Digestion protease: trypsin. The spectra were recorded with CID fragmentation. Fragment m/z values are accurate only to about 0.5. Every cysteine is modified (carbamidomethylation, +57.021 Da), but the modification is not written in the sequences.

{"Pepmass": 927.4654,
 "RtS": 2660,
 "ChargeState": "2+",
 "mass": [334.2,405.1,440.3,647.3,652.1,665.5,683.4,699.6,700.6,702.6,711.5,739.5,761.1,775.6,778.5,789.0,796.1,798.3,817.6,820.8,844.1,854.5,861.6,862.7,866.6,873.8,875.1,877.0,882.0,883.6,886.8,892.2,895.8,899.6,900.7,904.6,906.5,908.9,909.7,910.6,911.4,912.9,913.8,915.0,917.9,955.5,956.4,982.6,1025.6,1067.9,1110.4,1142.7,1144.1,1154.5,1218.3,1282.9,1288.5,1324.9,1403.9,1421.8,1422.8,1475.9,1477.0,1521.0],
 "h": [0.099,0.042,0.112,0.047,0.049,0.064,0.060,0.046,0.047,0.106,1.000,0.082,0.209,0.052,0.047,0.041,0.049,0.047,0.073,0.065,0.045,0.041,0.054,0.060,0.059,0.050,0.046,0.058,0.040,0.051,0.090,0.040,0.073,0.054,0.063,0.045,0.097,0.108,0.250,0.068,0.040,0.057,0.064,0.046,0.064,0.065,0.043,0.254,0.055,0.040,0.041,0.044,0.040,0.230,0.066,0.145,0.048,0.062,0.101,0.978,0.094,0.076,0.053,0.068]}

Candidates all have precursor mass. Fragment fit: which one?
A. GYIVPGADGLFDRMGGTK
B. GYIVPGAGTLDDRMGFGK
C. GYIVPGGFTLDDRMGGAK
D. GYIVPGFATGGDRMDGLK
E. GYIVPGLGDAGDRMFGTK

Select E (GYIVPGLGDAGDRMFGTK).

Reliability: 0.99
Peak labels: y14++ 711.5 | y14 1421.8 | y9 982.6 | y11 1154.5 | y15++ 761.1 | y14-H2O 1403.9 | b3 334.2 | y14 isotope 1422.8 | y6 or b8-H2O 739.5 | y16++ 817.6 | y15 1521.0 | y13 1324.9 | b7 700.6